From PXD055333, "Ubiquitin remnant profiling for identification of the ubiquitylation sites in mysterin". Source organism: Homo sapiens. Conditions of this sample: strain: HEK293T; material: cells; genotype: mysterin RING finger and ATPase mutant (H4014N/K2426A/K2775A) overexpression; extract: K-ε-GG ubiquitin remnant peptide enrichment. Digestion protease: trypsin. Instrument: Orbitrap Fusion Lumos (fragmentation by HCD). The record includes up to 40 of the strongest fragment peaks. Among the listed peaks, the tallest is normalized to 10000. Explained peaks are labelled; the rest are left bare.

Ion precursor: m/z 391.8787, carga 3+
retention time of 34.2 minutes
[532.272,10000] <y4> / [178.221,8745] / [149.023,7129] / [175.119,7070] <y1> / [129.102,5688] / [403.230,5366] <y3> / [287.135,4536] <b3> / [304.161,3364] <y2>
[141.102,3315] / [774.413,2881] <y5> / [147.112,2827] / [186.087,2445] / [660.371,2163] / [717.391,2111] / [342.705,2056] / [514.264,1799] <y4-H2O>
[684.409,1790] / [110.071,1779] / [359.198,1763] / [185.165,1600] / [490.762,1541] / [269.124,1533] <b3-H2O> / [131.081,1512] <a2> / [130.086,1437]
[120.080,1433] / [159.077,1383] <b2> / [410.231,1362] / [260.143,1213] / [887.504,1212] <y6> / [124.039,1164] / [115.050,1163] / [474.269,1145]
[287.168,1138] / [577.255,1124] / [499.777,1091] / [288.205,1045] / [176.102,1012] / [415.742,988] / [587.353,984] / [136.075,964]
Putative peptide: TGQIK[GG]EVER
Assignment confidence: high, 99%
Mods: a diglycine remnant of ubiquitin on K5
Precursor mass error: -0.6 ppm
Bonds covered: 7 of 8
Neutral mass: 1172.614 Da
Order taken from the database: T1-G2